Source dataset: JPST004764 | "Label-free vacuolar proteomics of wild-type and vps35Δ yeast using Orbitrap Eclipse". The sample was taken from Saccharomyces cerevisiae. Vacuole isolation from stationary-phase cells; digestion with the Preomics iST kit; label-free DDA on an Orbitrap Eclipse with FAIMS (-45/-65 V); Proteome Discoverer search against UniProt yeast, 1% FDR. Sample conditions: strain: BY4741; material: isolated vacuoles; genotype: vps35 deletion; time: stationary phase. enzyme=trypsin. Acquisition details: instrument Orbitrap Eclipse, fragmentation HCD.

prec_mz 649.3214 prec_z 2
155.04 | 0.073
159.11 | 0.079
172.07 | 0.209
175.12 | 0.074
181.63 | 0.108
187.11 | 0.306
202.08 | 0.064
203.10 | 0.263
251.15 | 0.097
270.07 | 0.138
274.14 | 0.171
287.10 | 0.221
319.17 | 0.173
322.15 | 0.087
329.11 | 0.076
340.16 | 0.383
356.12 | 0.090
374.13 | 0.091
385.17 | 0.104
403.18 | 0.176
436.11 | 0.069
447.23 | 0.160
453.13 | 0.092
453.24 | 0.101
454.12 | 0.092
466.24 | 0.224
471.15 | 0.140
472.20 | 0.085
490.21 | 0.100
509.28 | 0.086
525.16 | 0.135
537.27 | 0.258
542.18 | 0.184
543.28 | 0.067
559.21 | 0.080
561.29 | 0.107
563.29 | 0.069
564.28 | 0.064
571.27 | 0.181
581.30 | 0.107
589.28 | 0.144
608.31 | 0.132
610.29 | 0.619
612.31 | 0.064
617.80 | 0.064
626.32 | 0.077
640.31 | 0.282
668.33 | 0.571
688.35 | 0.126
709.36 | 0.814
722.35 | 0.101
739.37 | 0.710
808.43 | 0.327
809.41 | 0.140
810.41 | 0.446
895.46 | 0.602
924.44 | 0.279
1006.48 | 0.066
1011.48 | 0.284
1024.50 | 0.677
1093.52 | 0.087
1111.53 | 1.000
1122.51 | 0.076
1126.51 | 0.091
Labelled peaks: 175.12 = y1 +R; 319.17 = y3 +GS; 447.23 = y4 +Q; 610.29 = y5 +Y; 709.36 = y6 +V; 808.43 = y7 +V; 895.46 = y8 +S; 1024.50 = y9 +E; 1111.53 = y10 +S; 274.14 = b2 +K(cm)S; 403.18 = b3 +E; 490.21 = b4 +S; 589.28 = b5 +V; 688.35 = b6 +V; 1093.52 = y10-H2O; 385.17 = b3-H2O; 472.20 = b4-H2O; 571.27 = b5-H2O; 159.11 = a1; 561.29 = a5; 640.31 = parent-H2O²⁺; 187.11 = int SV
Possible identities:
  K(cm)SESVVYQGSR [moderate, 75%]
Observed mass: 1296.628 Da